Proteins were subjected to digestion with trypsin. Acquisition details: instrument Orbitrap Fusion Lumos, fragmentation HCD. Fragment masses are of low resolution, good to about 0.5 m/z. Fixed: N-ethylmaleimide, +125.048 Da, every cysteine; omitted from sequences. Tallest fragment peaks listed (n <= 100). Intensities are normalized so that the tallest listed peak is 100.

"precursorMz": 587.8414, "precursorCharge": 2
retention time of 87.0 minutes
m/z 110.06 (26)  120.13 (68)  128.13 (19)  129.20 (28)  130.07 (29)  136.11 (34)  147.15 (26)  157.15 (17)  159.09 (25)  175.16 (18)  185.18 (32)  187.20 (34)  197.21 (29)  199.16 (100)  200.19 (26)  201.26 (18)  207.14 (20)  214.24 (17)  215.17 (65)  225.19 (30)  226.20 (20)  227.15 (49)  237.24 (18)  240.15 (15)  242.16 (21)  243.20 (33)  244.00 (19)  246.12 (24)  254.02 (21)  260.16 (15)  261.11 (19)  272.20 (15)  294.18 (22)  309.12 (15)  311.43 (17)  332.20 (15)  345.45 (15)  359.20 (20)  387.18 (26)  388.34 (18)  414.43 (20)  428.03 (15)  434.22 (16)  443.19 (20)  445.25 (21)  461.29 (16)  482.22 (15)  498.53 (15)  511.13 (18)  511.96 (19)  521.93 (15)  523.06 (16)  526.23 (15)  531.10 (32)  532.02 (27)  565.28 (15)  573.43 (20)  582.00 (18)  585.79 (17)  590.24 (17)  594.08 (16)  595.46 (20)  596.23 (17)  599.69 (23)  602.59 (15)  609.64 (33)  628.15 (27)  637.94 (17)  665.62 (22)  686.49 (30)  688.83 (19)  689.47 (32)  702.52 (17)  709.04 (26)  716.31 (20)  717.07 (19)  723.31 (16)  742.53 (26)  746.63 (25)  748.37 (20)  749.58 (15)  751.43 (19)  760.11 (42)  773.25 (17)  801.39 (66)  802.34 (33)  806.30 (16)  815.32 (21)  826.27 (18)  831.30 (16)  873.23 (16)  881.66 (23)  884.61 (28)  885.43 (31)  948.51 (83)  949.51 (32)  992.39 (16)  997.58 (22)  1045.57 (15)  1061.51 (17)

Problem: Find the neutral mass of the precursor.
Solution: (m/z − 1.00728) × 2 = 1173.668 Da.

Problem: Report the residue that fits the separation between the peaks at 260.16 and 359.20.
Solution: The gap comes to 99.04. The residue that fits is valine (V), residue mass 99.07.

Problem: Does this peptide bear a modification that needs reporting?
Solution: Yes, the peptide bears oxidation on M3.

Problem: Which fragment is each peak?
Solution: y1+ +K 147.15, y2+ +L 260.16, y3+ +V 359.20, y5+ +DV 573.43, y6+ +L 686.49, y7+ +D 801.39, y8+ +M[Oxidation] 948.51, y9+ +L 1061.51, y9++ 531.10, b2+ +IL 227.15, y2-H2O+ 242.16, a2+ 199.16, a4+ 461.29, y7+ M+1 802.34, y8+ M+1 949.51

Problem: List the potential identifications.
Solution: ILM[Oxidation]DLDVVLK - almost certain

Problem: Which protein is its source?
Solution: Dual specificity mitogen-activated protein kinase kinase 7 (MAP2K7, O14733, Homo sapiens), residues 163 to 172 (shared; other genes: 1).

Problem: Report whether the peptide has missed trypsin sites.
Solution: Missed sites: 0.

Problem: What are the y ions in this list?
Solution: y1, y2, y3, y5, y6, y7, y8 and y9.